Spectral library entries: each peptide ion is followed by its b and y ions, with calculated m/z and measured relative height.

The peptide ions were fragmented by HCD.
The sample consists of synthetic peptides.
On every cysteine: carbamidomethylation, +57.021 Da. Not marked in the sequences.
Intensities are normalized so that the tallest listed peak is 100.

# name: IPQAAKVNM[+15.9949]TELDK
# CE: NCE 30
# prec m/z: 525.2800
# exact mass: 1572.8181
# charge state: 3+
M/Z, norm. int. [%], label
147.113, 50, y1
211.144, 17, b2
262.140, 11, y2
375.224, 11, y3
504.266, 17, y4
547.282, 11, y9++
582.800, 22, y10++
600.308, 11, b11++
605.314, 11, y5
618.319, 89, y11++
682.348, 72, y12++
714.364, 6, b13++
730.874, 100, y13++
752.349, 6, y6
866.392, 11, y7
965.461, 11, y8

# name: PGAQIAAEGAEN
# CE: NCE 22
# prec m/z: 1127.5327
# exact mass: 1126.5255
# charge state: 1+
M/Z, norm. int. [%], label
226.119, 1, b3
354.177, 15, b4
467.261, 30, b5
538.298, 43, b6
590.242, 6, y6
609.336, 46, b7
661.279, 15, y7
738.378, 80, b8
774.363, 9, y8
795.400, 18, b9
866.437, 53, b10
902.421, 4, y9
973.458, 3, y10
995.479, 100, b11
1030.480, 1, y11

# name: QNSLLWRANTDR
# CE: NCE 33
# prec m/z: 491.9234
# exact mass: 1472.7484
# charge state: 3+
M/Z, norm. int. [%], label
175.119, 31, y1
243.109, 3, b2
366.691, 14, y6++
391.194, 2, y3
443.225, 1, b4
459.731, 68, y7++
505.237, 3, y4
516.273, 100, y8++
572.815, 23, y9++
576.274, 10, y5
616.331, 55, y10++
650.326, 1, b11++
673.352, 24, y11++

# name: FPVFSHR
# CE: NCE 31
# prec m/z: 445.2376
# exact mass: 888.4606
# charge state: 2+
M/Z, norm. int. [%], label
175.119, 13, y1
245.128, 17, b2
273.643, 1, y4++
312.178, 3, y2
323.177, 3, y5++
344.197, 6, b3
371.703, 76, y6++
399.210, 21, y3
546.278, 100, y4
645.347, 77, y5
742.399, 28, y6

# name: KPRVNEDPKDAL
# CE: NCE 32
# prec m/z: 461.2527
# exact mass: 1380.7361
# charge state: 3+
M/Z, norm. int. [%], label
132.102, 22, y1
203.139, 12, y2
226.155, 47, b2
272.160, 4, y5++
298.187, 2, b5++
318.166, 2, y3
362.709, 3, b6++
420.222, 32, b7++
446.261, 11, y4
468.749, 11, b8++
481.325, 1, b4
532.796, 5, b9++
543.314, 91, y5
578.801, 2, y10++
590.309, 12, b10++
595.367, 2, b5
625.828, 10, b11++
627.328, 100, y11++
658.341, 2, y6
724.410, 4, b6
839.437, 30, b7
936.490, 11, b8